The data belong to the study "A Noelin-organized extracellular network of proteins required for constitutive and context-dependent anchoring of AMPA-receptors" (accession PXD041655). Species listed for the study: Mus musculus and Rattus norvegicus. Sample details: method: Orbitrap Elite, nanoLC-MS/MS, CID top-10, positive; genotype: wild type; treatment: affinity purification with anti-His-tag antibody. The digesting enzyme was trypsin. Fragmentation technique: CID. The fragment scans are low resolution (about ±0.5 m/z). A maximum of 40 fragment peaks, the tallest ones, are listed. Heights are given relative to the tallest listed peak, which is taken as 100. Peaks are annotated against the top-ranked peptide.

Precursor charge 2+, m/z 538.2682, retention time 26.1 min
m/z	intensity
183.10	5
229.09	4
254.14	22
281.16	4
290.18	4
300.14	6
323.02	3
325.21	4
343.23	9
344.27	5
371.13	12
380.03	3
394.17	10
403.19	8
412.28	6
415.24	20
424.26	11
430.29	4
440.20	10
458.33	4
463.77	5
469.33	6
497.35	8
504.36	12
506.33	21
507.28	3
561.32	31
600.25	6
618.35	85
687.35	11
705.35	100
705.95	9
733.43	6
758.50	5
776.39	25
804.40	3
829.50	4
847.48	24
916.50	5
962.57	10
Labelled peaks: y2 +DR 290.18, y3 +L 403.19, y4 +T 504.36, y5 +G 561.32, y5^2 281.16, y6 +G 618.35, y7 +S 705.35, y8 +A 776.39, y9 +A 847.48, y9^2 424.26, y10 +S[Formyl] 962.57, b2 +LS[Formyl] 229.09, b3 +A 300.14, b4 +A 371.13, b5 +S 458.33, y6-H2O 600.25, y7-H2O 687.35, y9-H2O 829.50, y9-H2O^2 415.24, b5-H2O 440.20, b6-H2O 497.35, a4 343.23, a5 430.29
Match: LS[Formyl]AASGGTLDR
Estimated probability: 55%
Runners-up: [Formyl]-LSAASGGTLDR (35%)
The fragments leave the site open.
Neutral mass: 1074.522 Da